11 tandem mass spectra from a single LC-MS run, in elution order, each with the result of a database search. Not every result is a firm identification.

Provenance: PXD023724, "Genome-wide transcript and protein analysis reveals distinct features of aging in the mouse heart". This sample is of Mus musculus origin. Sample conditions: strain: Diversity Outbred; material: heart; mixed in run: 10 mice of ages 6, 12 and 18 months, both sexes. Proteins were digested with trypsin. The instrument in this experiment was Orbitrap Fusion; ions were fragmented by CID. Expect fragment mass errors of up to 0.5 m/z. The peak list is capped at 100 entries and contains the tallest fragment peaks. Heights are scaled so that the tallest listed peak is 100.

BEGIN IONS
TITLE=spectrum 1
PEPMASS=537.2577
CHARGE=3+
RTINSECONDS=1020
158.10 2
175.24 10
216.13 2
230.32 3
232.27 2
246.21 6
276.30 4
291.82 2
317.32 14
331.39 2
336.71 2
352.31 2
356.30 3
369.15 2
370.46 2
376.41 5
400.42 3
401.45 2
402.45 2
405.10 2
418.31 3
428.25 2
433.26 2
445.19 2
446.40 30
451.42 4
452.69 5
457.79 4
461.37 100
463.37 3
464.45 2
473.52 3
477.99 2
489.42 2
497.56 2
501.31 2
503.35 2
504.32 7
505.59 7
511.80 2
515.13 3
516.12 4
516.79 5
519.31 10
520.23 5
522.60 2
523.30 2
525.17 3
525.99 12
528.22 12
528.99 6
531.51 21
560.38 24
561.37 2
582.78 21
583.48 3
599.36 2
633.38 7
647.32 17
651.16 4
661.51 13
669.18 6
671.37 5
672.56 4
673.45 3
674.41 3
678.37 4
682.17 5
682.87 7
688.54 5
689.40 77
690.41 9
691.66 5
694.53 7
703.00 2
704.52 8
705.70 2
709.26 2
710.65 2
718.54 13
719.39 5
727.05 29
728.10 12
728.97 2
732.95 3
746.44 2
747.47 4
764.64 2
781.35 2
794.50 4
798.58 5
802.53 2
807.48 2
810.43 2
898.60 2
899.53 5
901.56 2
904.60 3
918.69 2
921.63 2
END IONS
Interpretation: (tmt)-SENEPIENEAAR with a sodium ion in place of a proton (+21.982 Da); the site is not settled, probability 0.90
Precursor neutral mass: 1608.751 Da
Annotation:
ion	m/z
y1 +R	175.24
y2 +A	246.21
y6	689.40
y7 +I	802.53
y8 +P	899.53
b6(2+)	461.37
b11(2+)	718.54
a2	418.31
y3 or b1	317.32
b2 or y4	446.40
y9(2+) or b7(2+)	525.99
y5 or b3	560.38
y10(2+) or b8(2+)	582.78
y11(2+) or b9(2+)	647.32
parent-H2O(3+)	531.51
y6 13C	690.41

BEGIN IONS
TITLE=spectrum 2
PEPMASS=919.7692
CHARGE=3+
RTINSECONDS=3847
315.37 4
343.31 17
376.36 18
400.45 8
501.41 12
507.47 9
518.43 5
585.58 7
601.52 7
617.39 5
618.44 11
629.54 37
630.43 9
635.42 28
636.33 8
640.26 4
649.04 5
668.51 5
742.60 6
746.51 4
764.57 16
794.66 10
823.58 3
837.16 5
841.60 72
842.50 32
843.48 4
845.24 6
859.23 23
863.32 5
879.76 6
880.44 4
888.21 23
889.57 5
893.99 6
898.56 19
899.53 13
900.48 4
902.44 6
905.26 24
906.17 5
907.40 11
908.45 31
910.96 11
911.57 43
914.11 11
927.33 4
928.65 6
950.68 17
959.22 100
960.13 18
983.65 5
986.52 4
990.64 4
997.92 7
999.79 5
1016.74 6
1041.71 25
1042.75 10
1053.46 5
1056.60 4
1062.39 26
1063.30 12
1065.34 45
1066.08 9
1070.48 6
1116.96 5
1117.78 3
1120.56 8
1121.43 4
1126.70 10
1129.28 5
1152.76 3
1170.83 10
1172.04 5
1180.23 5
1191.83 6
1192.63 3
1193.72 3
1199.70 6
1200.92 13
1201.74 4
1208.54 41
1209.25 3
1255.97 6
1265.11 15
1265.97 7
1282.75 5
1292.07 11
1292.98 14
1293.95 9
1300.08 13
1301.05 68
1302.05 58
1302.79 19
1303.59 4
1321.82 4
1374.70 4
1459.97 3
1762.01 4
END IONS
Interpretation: (tmt)-LGTQPDSASSTYQENYEQMK(tmt), carrying a sodium ion in place of a proton (+21.982 Da) at an undetermined site, probability 0.90
Precursor neutral mass: 2756.286 Da
Annotation:
ion	m/z
y1 +K(tmt)	376.36
y2 +M	507.47
y3 +Q	635.42
y4 +E	764.57
y6 +NY	1041.71
y9(2+) +YQE(na)	742.60
y14(2+)	959.22
y15(2+) +D	1016.74
y16(2+) +P	1065.34
y17(2+) +Q	1129.28
b1 +(tmt)-L	343.31
b2 +G	400.45
b3 +T	501.41
b4 +Q	629.54
b6 +PD	841.60
b7 +S	928.65
b8 +A	999.79
b14(2+)	859.23
b17(2+) +NYE	1062.39
b19(2+) +QM	1191.83
y3-NH3	618.44
y4-H2O	746.51
y8-H2O	1302.79
y18-H2O(2+)	1170.83
b6-H2O	823.58
b7-NH3	911.57
a1	315.37
a4	601.52
parent-H2O(3+)	914.11
b4 13C	630.43
y3 13C	636.33
b6 13C	842.50
y6 13C	1042.75

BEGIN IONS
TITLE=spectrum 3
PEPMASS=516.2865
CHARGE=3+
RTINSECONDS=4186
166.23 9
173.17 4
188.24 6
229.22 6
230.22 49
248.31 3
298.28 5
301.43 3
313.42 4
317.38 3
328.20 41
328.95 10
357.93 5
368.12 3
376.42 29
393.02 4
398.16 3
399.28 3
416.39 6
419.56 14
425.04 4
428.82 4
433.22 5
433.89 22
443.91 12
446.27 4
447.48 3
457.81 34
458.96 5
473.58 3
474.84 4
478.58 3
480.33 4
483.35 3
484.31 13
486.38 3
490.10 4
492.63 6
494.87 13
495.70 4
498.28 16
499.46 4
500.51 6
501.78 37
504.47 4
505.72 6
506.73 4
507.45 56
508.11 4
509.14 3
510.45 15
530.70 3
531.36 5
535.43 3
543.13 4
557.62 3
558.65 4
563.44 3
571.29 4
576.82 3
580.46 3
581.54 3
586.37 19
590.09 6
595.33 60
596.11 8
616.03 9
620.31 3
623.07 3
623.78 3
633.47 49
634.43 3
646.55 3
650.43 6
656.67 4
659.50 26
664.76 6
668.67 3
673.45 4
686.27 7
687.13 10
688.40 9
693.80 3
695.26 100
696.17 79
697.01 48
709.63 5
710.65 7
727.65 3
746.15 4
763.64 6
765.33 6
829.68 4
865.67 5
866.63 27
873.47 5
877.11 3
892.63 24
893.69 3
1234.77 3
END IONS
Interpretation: no reliable match
Precursor neutral mass: 1545.838 Da

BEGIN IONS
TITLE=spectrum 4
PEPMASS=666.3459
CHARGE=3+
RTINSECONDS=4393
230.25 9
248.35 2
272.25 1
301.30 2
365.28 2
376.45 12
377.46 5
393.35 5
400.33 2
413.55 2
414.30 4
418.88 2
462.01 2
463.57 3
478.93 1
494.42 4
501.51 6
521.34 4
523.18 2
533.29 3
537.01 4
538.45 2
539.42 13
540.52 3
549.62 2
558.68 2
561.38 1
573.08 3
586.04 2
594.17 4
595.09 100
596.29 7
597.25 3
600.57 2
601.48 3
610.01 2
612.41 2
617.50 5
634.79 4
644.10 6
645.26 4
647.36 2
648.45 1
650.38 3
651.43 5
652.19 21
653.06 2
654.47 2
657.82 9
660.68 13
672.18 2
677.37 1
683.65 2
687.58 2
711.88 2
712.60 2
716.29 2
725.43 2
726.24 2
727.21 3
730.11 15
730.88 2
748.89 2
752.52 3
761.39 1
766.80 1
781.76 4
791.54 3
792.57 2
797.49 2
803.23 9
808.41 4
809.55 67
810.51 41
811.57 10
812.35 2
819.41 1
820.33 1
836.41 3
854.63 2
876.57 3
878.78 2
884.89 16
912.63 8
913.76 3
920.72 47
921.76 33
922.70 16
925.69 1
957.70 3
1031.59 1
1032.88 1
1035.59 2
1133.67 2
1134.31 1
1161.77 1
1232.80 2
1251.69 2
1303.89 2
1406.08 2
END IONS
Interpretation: no peptide assigned
Precursor neutral mass: 1996.016 Da

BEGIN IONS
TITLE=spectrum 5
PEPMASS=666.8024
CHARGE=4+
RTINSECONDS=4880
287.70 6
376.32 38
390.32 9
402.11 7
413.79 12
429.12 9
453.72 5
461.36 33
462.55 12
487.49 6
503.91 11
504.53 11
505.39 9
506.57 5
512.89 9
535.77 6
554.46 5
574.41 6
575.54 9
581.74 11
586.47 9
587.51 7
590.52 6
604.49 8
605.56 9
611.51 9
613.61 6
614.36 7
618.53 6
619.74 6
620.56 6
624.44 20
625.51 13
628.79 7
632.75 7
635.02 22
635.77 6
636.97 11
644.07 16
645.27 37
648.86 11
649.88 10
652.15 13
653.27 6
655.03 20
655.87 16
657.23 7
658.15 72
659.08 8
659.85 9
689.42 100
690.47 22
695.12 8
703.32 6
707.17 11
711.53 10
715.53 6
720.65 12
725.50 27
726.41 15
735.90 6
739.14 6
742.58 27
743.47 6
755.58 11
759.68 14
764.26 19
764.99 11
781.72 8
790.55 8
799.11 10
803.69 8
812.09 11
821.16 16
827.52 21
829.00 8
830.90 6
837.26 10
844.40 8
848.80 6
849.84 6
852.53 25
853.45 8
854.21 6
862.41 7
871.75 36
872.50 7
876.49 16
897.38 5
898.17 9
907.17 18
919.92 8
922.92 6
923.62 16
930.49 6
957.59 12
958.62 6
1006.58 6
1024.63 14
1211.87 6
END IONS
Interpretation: (tmt)-GEASDYATLDVTGGAYTTYASQR with a calcium ion in place of two protons (+37.947 Da) (unlocalised), probability 0.90
Precursor neutral mass: 2663.180 Da
Annotation:
ion	m/z
y3 +SQR	390.32
y4 +A	461.36
y5 +Y	624.44
y6 +T	725.50
y7(2+) +T	413.79
y15(2+)	821.16
y16(2+) +T	871.75
y17(2+) +A	907.17
b3 +(tmt)-GEA	487.49
b4 +S	574.41
b5 +D	689.42
b6 +Y	852.53
b7 +A	923.62
b8 +T	1024.63
b8-H2O	1006.58
y4 13C	462.55
b5 13C	690.47
y6 13C	726.41
b6 13C	853.45

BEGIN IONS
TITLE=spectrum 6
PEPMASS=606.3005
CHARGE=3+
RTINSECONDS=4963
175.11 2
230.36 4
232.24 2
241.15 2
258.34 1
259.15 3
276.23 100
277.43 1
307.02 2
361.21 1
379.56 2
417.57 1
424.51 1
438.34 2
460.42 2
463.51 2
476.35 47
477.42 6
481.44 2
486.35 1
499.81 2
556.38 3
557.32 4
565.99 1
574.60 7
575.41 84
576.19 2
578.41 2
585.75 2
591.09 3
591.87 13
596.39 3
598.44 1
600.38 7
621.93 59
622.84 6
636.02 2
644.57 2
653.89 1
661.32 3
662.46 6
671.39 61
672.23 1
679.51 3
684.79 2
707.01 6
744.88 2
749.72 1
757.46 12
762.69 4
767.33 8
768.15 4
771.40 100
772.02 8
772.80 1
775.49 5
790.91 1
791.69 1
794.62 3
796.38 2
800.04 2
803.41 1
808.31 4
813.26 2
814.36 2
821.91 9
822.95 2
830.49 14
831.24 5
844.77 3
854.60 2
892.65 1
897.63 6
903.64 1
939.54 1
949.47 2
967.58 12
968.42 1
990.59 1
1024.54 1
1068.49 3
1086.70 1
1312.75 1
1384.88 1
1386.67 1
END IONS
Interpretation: (tmt)-MVDSLQTSLDAETR plus a sodium ion in place of a proton (+21.982 Da), site not determined, probability 0.90
Precursor neutral mass: 1815.880 Da
Annotation:
ion	m/z
y1 +R	175.11
y2 +T	276.23
y4 +AE	476.35
y11(2+)	621.93
y12(2+) +D	679.51
b3 +(tmt)-MVD	575.41
b4 +S	662.46
b5 +L	775.49
b10(2+)	671.39
b11(2+) +A	707.01
b12(2+) +E	771.40
b13(2+) +T	821.91
y2-NH3	259.15
y5-NH3	596.39
b3-H2O	557.32
b5-H2O	757.46
b12-H2O(2+)	762.69
parent-H2O(3+)	600.38
y4 13C	477.42

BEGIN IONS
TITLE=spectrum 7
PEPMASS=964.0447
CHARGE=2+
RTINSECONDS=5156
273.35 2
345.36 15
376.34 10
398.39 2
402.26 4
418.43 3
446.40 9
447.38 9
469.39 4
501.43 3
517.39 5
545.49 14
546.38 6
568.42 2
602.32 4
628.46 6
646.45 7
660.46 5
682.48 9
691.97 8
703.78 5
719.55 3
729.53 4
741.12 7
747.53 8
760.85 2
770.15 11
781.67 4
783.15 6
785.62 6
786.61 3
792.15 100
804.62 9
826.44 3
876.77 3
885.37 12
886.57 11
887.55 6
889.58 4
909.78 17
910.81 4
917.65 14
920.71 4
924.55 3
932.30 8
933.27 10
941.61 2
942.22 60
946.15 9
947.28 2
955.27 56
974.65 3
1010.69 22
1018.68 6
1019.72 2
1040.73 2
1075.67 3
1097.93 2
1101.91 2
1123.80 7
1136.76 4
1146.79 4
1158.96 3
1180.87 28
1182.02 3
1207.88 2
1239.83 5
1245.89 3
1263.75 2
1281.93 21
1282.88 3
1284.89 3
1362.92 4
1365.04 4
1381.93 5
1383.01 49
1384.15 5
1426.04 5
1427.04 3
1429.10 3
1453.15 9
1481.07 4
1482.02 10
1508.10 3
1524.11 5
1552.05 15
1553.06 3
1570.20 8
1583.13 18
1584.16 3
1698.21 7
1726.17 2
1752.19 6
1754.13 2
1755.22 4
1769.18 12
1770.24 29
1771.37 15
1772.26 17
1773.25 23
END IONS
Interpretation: none found
Precursor neutral mass: 1926.075 Da

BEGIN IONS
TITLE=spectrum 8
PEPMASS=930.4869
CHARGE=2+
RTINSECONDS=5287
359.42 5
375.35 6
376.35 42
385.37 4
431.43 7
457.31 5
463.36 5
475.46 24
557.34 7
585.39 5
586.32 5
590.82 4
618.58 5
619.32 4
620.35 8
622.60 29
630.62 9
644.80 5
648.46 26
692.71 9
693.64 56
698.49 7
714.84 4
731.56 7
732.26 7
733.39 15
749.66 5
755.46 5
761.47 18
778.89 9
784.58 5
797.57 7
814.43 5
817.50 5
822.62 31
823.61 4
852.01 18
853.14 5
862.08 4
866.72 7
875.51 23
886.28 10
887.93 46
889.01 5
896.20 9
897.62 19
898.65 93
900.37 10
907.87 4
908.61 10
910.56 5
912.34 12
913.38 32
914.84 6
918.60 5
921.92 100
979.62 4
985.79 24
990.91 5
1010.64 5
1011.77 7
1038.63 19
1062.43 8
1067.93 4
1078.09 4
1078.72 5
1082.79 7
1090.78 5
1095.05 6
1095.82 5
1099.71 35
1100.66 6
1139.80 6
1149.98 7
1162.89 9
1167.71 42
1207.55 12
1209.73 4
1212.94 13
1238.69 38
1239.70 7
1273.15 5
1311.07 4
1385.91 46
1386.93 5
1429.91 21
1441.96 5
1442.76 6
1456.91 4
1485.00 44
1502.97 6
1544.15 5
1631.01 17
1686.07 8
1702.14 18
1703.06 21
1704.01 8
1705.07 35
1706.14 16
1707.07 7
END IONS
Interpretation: (tmt)-SNGC(cam)INYEAFVK(tmt), probability 0.99
Modifications: a TMT 6/10/11-plex tag on the N-terminus, carbamidomethylation on C4 and a TMT 6/10/11-plex tag on K12
Formula: C77[13C]8H132N18[15N]2O24S
Calculated mass: 1858.9653 Da
Mass error: -3.3 ppm
Cleavages seen: 9 of 11
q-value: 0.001
Precursor neutral mass: 1858.959 Da
Annotation:
ion	m/z
y1 +K(tmt)	376.35
y2 +V	475.46
y3 +F	622.60
y4 +A	693.64
y5 +E	822.62
y6 +Y	985.79
y7 +N	1099.71
y8 +I	1212.94
y10 +GC(cam)	1429.91
b2 +(tmt)-SN	431.43
b4 +GC(cam)	648.46
b5 +I	761.47
b6 +N	875.51
b7 +Y	1038.63
b8 +E	1167.71
b9 +A	1238.69
b10 +F	1385.91
b11 +V	1485.00
y1-NH3	359.42
y7-NH3	1082.79
a4	620.35
a7	1010.64
parent-H2O(2+)	921.92
y5 13C	823.61
y7 13C	1100.66
b9 13C	1239.70
b10 13C	1386.93

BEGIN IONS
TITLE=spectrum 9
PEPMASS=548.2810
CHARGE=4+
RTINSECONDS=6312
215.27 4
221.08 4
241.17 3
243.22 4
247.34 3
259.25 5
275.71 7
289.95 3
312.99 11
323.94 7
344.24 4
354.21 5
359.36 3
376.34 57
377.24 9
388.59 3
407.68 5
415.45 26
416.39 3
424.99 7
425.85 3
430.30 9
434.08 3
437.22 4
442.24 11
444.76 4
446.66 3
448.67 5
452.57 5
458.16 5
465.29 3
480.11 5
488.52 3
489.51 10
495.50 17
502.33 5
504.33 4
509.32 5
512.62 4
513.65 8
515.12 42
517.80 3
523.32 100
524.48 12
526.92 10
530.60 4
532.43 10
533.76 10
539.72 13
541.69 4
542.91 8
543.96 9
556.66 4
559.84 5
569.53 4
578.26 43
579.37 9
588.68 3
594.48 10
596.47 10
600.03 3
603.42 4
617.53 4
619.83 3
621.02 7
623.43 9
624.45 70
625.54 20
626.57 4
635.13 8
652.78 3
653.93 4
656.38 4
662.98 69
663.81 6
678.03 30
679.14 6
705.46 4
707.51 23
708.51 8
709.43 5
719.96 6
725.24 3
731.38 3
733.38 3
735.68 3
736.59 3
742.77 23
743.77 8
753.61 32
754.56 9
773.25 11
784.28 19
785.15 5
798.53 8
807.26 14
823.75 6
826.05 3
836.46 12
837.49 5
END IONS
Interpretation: (tmt)-NAYEESLEHLETFK(tmt) with a sodium ion in place of a proton (+21.982 Da) (unlocalised), probability 0.90
Precursor neutral mass: 2189.095 Da
Annotation:
ion	m/z
y1 +K(tmt)	376.34
y2 +F	523.32
y3 +T	624.45
y3(2+)	312.99
y4 +E	753.61
y9(2+)	678.03
y10(2+) +E	742.77
y10(3+)	495.50
y11(2+) +E	807.26
b1 +(tmt)-N	344.24
b2 +A	415.45
b4 +YE	707.51
b5 +E	836.46
b8(2+) +SLE(na)	594.48
b9(2+) +H	662.98
b11(2+) +LE	784.28
b3 or y7(2+)	578.26
parent-H2O(4+)	543.96
y1 13C	377.24
b2 13C	416.39
y2 13C	524.48
y3 13C	625.54
b4 13C	708.51
y4 13C	754.56
b5 13C	837.49

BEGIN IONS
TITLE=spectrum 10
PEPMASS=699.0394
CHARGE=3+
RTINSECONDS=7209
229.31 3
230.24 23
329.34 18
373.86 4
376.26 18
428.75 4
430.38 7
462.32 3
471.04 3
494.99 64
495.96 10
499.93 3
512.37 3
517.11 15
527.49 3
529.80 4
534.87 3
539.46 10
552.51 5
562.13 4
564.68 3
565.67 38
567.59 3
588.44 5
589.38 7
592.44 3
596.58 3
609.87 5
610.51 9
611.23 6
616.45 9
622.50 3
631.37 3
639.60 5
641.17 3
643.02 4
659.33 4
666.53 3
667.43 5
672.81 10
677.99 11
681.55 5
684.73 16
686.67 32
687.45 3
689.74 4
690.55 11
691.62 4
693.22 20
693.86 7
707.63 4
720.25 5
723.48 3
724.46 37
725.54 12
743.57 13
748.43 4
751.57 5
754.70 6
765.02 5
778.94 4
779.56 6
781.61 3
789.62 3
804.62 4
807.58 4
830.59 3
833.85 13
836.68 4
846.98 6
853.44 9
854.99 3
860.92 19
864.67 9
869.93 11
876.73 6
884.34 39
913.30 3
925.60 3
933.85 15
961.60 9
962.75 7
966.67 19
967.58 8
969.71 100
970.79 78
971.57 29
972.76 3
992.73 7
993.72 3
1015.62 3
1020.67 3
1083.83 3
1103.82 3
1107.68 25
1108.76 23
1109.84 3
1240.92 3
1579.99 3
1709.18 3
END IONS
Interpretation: (tmt)-VTSAYLQDIENAYK(tmt), carrying a sodium ion in place of a proton (+21.982 Da) at an undetermined site, probability 0.90
Precursor neutral mass: 2094.096 Da
Annotation:
ion	m/z
y1 +K(tmt)	376.26
y2 +Y	539.46
y3 +A	610.51
y4 +N	724.46
y6(2+) +IE(na)	494.99
y7(2+) +D	552.51
y8(2+) +Q	616.45
y9(2+) +L	672.81
y10(2+) +Y	754.70
y12(2+) +SA	833.85
y13(2+) +T	884.34
b1 +(tmt)-V	329.34
b2 +T	430.38
b3 +S	517.11
b4 +A	588.44
b5 +Y	751.57
b6 +L	864.67
b7 +Q	992.73
b8 +D	1107.68
b10(2+) +IE(na)	686.67
b11(2+) +N	743.57
b12(2+) +A	778.94
b13(2+) +Y	860.92
y3-H2O	592.44
parent-H2O(3+)	693.22
y4 13C	725.54
b7 13C	993.72

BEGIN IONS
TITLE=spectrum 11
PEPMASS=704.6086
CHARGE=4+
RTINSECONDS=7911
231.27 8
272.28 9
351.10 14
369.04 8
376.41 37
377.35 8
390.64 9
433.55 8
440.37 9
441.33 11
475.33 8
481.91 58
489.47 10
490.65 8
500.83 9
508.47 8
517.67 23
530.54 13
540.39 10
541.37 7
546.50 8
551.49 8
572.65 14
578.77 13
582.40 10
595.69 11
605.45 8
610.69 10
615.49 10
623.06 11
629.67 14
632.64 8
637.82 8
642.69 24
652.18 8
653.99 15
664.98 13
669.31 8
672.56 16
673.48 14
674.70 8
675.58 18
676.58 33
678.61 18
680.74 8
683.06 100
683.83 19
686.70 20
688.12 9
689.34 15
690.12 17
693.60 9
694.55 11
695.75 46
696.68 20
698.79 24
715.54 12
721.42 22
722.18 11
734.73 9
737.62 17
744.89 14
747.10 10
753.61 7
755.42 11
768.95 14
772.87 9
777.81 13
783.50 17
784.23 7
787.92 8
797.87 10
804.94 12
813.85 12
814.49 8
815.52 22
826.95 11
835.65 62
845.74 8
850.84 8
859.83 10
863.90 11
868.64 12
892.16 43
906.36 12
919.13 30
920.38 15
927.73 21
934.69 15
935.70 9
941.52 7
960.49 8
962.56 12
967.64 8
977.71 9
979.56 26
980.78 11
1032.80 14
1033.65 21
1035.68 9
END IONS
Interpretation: unidentified
Precursor neutral mass: 2814.405 Da